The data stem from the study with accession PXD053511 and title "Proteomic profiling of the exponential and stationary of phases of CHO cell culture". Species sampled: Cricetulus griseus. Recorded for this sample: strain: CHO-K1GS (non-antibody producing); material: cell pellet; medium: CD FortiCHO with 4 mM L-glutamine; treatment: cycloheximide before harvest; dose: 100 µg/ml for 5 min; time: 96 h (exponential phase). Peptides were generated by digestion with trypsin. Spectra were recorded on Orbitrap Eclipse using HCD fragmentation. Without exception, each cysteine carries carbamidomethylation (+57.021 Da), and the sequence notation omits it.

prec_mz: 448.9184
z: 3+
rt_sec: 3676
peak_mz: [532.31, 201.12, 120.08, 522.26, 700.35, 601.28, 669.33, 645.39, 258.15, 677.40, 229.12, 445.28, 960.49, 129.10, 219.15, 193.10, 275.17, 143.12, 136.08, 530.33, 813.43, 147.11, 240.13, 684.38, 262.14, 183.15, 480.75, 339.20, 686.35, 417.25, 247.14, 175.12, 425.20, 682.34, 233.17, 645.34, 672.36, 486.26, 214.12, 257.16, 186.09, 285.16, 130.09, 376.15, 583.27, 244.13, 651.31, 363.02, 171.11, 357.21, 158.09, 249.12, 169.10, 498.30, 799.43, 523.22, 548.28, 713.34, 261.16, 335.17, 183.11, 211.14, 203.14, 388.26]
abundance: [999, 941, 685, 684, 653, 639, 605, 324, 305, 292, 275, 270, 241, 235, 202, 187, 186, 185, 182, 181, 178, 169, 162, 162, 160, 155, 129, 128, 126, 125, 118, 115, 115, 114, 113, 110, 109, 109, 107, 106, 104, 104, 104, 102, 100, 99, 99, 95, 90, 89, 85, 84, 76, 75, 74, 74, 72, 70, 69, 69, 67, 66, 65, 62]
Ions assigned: {"147.11": "y1+ +K", "275.17": "y2+ +Q", "388.26": "y3+ +I", "445.28": "y4+ +G", "532.31": "y5+ +S", "645.39": "y6+ +L", "244.13": "b2+ +KD", "357.21": "b3+ +I", "486.26": "b4+ +E", "601.28": "b5+ +D", "700.35": "b6+ +V", "813.43": "b7+ +L", "129.10": "y1-H2O+", "130.09": "y1-NH3+", "257.16": "y2-H2O+", "258.15": "y2-NH3+", "339.20": "b3-H2O+", "583.27": "b5-H2O+", "682.34": "b6-H2O+", "672.36": "a6+"}
Best match: KDIEDVLSGIQK
Certainty: very high, 99%
Other possibilities: n/a
Mods: none; Molecular formula: C58H101N15O21; Monoisotopic mass: 1343.7296 Da; Precursor error: +2.8 ppm; Share of listed intensity explained: 39%; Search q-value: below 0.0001; Observed mass: 1343.733 Da; Order taken from the database: K1-D2